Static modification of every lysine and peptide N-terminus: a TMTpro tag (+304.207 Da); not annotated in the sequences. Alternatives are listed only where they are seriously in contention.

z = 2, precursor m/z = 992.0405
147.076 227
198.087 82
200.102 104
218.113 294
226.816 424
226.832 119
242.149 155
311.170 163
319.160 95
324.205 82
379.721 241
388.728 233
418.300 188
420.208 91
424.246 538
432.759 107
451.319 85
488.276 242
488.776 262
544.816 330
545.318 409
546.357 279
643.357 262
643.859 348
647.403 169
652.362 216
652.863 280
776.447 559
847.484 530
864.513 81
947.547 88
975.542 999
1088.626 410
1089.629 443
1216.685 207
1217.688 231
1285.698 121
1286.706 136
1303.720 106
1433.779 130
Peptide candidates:
1. LQTEAQLQSFITTAQ, 99%
Modified residues: only the fixed ones | Chemical formula: C81[13C]7H144N20[15N]2O29 | Monoisotopic mass: 1982.0645 Da | Error: +1.0 ppm | Bond coverage: 13 of 14 | Neutral mass: 1982.066 Da | Residues the ladder does not order: F10-I11
Fragment ions: y1 147.076, y2-H2O 200.102, y2 218.113, internal QL 242.149, y3 319.160, b1 418.300, y4 420.208, b2 546.357, b3 647.403, b4 776.447, b5 847.484, a6 947.547, b6 975.542, b7 1088.626, b7 iso1 1089.629, b8 1216.685, b8 iso1 1217.688, b9-H2O 1285.698, b9-H2O iso1 1286.706, b9 1303.720

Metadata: Proteolysis was carried out with trypsin. For these measurements the instrument was Orbitrap Fusion Lumos.